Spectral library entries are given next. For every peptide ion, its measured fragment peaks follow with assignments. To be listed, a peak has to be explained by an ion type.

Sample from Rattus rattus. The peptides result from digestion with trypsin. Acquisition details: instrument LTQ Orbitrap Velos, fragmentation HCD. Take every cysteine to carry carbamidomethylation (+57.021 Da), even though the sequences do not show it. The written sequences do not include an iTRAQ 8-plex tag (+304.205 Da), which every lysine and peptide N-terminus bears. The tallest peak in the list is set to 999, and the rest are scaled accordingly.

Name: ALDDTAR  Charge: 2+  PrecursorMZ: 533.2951
112.0870 85 R-NH3 immonium
158.0925 276 y1-NH3
175.1191 953 y1
229.1303 131 y2-NH3
246.1561 175 y2
305.2077 102 cleaved tag
347.2036 999 y3
376.2470 567 b1
444.2206 67 y4-H2O
445.1983 74 y4-NH3
462.2304 667 y4
489.3304 148 b2
577.2565 150 y5
604.3565 260 b3
690.3416 254 y6
719.3831 359 b4
802.4221 89 b5-H2O
820.4326 75 b5
Confidence in the match: 0.99

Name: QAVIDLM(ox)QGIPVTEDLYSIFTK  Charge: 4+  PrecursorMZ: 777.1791
136.0763 390 Y immonium
298.1768 191 int. PVT
305.2054 112 cleaved tag
346.1244 379 int. TED
427.2160 133 int. PVTE
433.2684 396 b1
451.3175 664 y1
504.3050 448 b2
542.2449 620 int. PVTED
552.3623 866 y2
575.3774 100 a3
603.3741 764 b3
655.3187 167 int. PVTEDL
699.4333 811 y3
716.4551 394 b4
812.5116 189 y4
831.4847 999 b5
899.5438 194 y5
944.5747 361 b6
1091.6138 242 b7
Confidence in the match: 0.99

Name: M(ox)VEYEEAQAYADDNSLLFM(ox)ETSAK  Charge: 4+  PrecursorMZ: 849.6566
102.0551 254 E immonium
136.0757 546 Y immonium
305.2102 182 cleaved tag
422.1560 209 int. EYE
451.3152 999 y1
452.2432 383 b1
522.3519 601 y2
609.3851 613 y3
680.3561 764 b3
710.4321 528 y4
839.4768 433 y5
843.4211 487 b4
922.5163 117 y6-CH4SO
972.4637 517 b5
986.5115 280 y6
1101.5045 439 b6
1133.5775 259 y7
1172.5421 201 b7
1246.6644 102 y8
Confidence in the match: 0.99

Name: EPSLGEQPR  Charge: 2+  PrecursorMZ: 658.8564
101.0711 217 Q immonium
102.0551 143 E immonium
112.0869 258 R-NH3 immonium
158.0922 471 y1-NH3
175.1191 999 y1
255.1456 689 y2-NH3
272.1720 376 y2
305.2077 126 cleaved tag
400.2308 139 y3
434.2527 401 b1
883.4639 165 y8
Confidence in the match: 0.99

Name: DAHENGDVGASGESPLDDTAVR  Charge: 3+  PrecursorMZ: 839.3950
102.0550 33 E immonium
110.0713 174 H immonium
157.0976 31 int. VG
175.1189 196 y1
209.1038 26 int. AH
274.1037 33 int. SGE
305.2094 27 cleaved tag
314.6700 125 b3^2+
379.1918 132 b4^2+
420.2366 301 b1
436.2131 127 b5^2+
443.7353 80 y8^2+
446.2720 177 y4
464.7230 151 b6^2+
491.2739 164 b2
513.2300 88 b7-H2O^2+
513.7247 176 b7-NH3^2+
522.2366 999 b7^2+
561.2983 158 y5
562.7654 34 b8-H2O^2+
563.2563 29 b8-NH3^2+
571.7711 123 b8^2+
591.2762 64 b9-H2O^2+
591.7711 85 b9-NH3^2+
600.2814 396 b9^2+
628.3325 125 b3
635.7996 93 b10^2+
670.3103 34 b11-H2O^2+
676.3257 109 y6
698.8191 27 b12-H2O^2+
757.3775 73 b4
789.4113 72 y7
871.4234 30 b5
886.4631 324 y8
973.4940 158 y9
1043.4657 95 b7
1102.5405 34 y10
1159.5573 80 y11
1246.5916 64 y12
Confidence in the match: 0.99